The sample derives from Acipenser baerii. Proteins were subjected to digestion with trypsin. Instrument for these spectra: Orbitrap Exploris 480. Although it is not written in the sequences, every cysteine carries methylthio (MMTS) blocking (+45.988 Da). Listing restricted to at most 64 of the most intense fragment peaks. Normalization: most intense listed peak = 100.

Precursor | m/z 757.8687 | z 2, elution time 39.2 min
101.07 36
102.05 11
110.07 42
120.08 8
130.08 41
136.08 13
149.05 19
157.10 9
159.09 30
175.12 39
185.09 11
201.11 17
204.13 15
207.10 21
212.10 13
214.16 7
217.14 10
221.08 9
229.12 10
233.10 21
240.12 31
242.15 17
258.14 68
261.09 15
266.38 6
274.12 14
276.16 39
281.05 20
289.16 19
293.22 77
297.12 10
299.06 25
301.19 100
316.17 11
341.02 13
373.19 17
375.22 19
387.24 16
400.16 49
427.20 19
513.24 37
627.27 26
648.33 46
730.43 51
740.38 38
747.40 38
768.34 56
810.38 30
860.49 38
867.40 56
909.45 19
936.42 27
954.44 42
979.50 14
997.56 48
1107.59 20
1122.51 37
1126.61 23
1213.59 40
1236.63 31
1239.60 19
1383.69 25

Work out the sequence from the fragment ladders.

Precursor: m/z 757.8687; charge: 2+; neutral mass: 1513.723 Da.

The y series is read from the C-terminus and starts from water plus a proton (19.018):
y2 276.16: +257.14 = maybe E + K, or R + T; order not shown
y3 375.22: +99.06 = V
y5 648.33: +273.11 = maybe S + W; order not shown
y6 747.40: +99.07 = V
y7 860.49: +113.09 = L/I
y8 997.56: +137.07 = H
y9 1126.61: +129.05 = E
Spacing between the final y ion and MH+: 388.12 = a gap of unknown composition

b ladder (N-terminus first), start = proton (1.007):
b2 261.09: +260.08 = maybe E + M; order not shown
b(n) 768.34: +507.25 = a gap of unknown composition
b(n) 867.40: +99.06 = V
b(n) 954.44: +87.04 = S
b(n) 1239.60: +285.16 = maybe E + R, or V + W; order not shown
Whole peptide (MH+, less water) minus the last b ion: 257.12 = maybe A + W, or E + K, or E + Q; order not shown

The complement of y 1126.61 lies 128.04 from b 261.09: Q
The complement of y 375.22 lies 186.08 from b 954.44: W

Sequence with mass gaps: [260.08 Da]QEHLVSWV[257.14 Da]. L = Leu or Ile.

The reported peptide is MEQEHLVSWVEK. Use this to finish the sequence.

- ME: calculated 260.083, observed 260.08
- EK: calculated 257.138, observed 257.14
The whole peptide comes to 1513.724 Da, against 1513.723 measured.

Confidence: 99%
Peak annotations: 101.07 [imm. Q], 110.07 [imm. H], 159.09 [imm. W], 233.10 [a2], 261.09 [b2], 276.16 [y2], 373.19 [internal VSW], 375.22 [y3], 648.33 [y5], 747.40 [y6], 768.34 [b6], 860.49 [y7], 867.40 [b7], 936.42 [b8-H2O], 954.44 [b8], 997.56 [y8], 1122.51 [b9-H2O], 1126.61 [y9], 1236.63 [y10-H2O], 1239.60 [b10], 1383.69 [y11]